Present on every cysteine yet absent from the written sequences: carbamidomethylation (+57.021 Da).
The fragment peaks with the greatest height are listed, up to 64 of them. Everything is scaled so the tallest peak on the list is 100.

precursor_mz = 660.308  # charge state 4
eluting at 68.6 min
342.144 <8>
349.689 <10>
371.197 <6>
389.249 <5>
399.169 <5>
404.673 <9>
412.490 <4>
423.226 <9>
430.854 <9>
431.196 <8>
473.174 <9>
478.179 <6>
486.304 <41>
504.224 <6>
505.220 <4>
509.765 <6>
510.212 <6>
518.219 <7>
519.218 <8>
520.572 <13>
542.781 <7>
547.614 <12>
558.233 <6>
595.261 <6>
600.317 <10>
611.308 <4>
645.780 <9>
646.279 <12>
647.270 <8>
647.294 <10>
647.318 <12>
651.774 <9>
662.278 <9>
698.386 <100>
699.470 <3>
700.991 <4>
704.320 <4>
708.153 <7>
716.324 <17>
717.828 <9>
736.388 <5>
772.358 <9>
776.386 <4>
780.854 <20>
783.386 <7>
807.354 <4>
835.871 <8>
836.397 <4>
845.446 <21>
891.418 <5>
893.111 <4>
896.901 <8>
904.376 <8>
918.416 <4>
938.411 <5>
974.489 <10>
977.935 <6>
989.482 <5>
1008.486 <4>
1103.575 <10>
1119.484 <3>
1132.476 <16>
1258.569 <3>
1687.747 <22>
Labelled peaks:
* 1119.484 = y11
* 772.358 = y15^2+
* 1687.747 = y17 +GS
* 1008.486 = b9
* 399.169 = y8-17^2+
* 807.354 = y16-17^2+
* 835.871 = y17-17^2+
Peptide matches: {"FIYAVNENGSHSTVSAFSYDSASGK": 0.60}
Neutral mass: 2637.203 Da

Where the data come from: This one is from Flavobacterium johnsoniae. Recorded for this sample: medium: CYE medium. Protease: trypsin. Analysis was carried out on timsTOF Pro.